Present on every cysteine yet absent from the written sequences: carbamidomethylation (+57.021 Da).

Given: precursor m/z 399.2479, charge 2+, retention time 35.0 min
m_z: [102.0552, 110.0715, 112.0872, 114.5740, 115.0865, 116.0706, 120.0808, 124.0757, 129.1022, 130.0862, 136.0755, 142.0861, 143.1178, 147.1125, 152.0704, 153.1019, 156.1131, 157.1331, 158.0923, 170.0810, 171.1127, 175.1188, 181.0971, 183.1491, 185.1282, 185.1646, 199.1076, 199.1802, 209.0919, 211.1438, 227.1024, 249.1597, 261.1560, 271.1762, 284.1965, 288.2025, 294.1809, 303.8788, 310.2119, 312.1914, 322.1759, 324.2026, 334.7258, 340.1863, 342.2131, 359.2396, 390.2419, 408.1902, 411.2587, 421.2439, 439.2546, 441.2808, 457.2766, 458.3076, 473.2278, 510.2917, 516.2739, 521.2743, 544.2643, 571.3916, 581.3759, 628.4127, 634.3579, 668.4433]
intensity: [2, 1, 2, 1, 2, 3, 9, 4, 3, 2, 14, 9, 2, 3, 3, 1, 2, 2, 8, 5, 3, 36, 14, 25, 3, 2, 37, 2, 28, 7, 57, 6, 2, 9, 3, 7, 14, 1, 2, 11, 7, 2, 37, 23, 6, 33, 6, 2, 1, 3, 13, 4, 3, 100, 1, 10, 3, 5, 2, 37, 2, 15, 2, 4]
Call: (ac)-SPLLGLR
Conf.: very strong
Modified residues: acetylation on the N-terminus | Monoisotopic mass: 796.4807 Da | Error: +0.7 ppm | Matched intensity: 69% | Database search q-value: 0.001 | Protein: Aquaporin-11 (AQP11, Q8NBQ7) | Protein positions: 2-8 | Protein's organism: Homo sapiens | Observed mass: 796.481 Da
Annotation:
  458.3076 y4+
  227.1024 b2+
  571.3916 y5+
  199.1076 a2+
  334.7258 y6++
  175.1188 y1+
  209.0919 b2-H2O+
  183.1491 internal PL-CO
  340.1863 b3+
  312.1914 a3+
  510.2917 b5+
  271.1762 y2-NH3+
  158.0923 y1-NH3+
  288.2025 y2+
  322.1759 b3-H2O+
  211.1438 internal PL
  390.2419 p-H2O++
  441.2808 y4-NH3+
  668.4433 y6+
  284.1965 internal LLG
  171.1127 internal LG
  112.0872 Imm-R-NH3
  102.0552 a1+
  143.1178 internal LG-CO

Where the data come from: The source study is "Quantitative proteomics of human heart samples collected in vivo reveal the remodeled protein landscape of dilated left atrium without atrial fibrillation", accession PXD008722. Sample origin: Homo sapiens. Recorded for this sample: material: right atrium biopsy; clinical group: mitral valve regurgitation; fraction: 6. Peptides were generated by digestion with trypsin. The spectra come from Q Exactive, and fragmentation was by HCD.